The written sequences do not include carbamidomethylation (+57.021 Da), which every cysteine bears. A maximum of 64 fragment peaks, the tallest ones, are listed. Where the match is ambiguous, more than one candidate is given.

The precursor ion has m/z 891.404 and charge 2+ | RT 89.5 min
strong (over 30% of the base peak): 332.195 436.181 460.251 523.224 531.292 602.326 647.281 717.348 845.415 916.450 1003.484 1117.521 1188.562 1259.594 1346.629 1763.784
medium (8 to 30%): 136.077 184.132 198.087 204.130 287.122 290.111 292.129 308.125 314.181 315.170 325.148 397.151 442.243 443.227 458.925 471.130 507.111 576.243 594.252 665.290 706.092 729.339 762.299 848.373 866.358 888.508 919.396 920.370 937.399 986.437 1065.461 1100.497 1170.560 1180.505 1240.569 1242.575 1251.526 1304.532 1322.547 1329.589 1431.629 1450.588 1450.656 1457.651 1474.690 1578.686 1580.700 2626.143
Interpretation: SGYQSAANSAQDAAQQGK
Probability correct: 99%
PTMs: none
Chemical formula: C71H112N24O30
Bonds covered: 14 of 17
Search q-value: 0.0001
Residues the ladder does not order: S1-Y3, G17-K18
Ion assignments: imm. Y at 136.08; y2 at 204.13; b3-H2O at 290.11; YQ internal at 292.13; b3 at 308.13; y3-H2O at 314.18; y3-NH3 at 315.17; y3 at 332.20; b4 at 436.18; y4-H2O at 442.24; y4-NH3 at 443.23; y4 at 460.25; b5 at 523.22; y5 at 531.29; b6-H2O at 576.24; b6 at 594.25; y6 at 602.33; b7-H2O at 647.28; b7 at 665.29; y7 at 717.35; y15-NH3^2 at 729.34; b8-NH3 at 762.30; y8 at 845.42; b9 at 866.36; y9 at 916.45; b10-H2O at 919.40; b10-NH3 at 920.37; b10 at 937.40; y10-NH3 at 986.44; y10 at 1003.48; b11 at 1065.46; y11-NH3 at 1100.50; y11 at 1117.52; y12-H2O at 1170.56; b12 at 1180.51; y12 at 1188.56; y13-NH3 at 1242.58; b13 at 1251.53; y13 at 1259.59; b14-H2O at 1304.53; b14 at 1322.55; y14-NH3 at 1329.59; y14 at 1346.63; y15-NH3 at 1457.65; y15 at 1474.69; b16 at 1578.69

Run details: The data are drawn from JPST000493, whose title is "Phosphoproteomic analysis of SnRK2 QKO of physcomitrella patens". Experimental condition: organism: Physcomitrella patens. Peptides were produced with trypsin as the protease. Which instrument? TripleTOF 5600.